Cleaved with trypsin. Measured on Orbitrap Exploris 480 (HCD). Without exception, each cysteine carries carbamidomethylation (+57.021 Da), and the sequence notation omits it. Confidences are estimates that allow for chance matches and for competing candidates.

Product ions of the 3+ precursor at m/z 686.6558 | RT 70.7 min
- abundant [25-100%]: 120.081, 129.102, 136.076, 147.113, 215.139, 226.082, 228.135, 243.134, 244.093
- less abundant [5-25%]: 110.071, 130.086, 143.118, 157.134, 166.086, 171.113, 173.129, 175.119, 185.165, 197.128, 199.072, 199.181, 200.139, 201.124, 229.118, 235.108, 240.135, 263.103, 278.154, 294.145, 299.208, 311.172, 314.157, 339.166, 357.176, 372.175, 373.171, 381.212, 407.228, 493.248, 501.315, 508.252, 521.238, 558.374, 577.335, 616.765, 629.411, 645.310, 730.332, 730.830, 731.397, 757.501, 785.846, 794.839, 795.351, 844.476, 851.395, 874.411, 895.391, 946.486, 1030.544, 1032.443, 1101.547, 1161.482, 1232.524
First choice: ENLLENIAEHDEELMMK, secure, 99%
Precursor mass error: +0.5 ppm | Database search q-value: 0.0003 | Neutral mass: 2056.946 Da | Order not shown by the fragments: E1-N2, N6-I7, D11-M15
Ions assigned: 110.071: imm. H, 129.102: y1-H2O, 130.086: y1-NH3, 147.113: y1, 226.082: b2-H2O, 244.093: b2, 278.154: y2, 339.166: b3-H2O, 357.176: b3, 372.175: internal-EEL, 616.765: y10++, 730.332: y12++, 730.830: y12++ M+1, 785.846: y13-H2O++, 794.839: y13++, 851.395: y14++, 895.391: y7, 1032.443: y8, 1161.482: y9, 1232.524: y10